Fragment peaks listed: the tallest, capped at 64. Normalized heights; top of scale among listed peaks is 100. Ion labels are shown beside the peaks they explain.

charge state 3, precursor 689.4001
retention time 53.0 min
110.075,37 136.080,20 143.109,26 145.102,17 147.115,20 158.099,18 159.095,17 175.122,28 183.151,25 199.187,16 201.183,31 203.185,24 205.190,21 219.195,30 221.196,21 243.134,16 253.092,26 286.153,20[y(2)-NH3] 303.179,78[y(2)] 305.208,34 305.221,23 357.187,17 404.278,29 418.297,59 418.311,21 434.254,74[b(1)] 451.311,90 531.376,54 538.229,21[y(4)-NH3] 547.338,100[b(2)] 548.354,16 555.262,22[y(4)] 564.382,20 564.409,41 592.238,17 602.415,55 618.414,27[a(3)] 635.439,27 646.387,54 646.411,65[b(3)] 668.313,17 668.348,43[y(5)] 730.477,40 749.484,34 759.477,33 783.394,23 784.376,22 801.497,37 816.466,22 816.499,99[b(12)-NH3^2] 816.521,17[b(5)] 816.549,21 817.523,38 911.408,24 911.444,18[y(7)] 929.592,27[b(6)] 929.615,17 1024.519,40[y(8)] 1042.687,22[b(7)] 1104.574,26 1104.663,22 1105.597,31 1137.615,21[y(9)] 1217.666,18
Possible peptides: {"[iTRAQ8plex]-ELVLGILLQDLHDQR": "99%"}
Mods: an iTRAQ 8-plex tag on the N-terminus
Elemental formula: C85[13C]7H156N25[15N]O27
Monoisotopic mass: 2065.1838 Da
Error: -2.6 ppm
Share of listed intensity explained: 33%
Cleavages seen: 10 of 14
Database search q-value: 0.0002
Organism: Felis catus
Precursor neutral mass: 2065.178 Da
Order taken from the database: L4-G5, Q9-D10, H12-D13, Q14-R15

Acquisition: The origin of the sample is Felis catus. Digestion enzyme: trypsin. Spectra from TripleTOF 5600.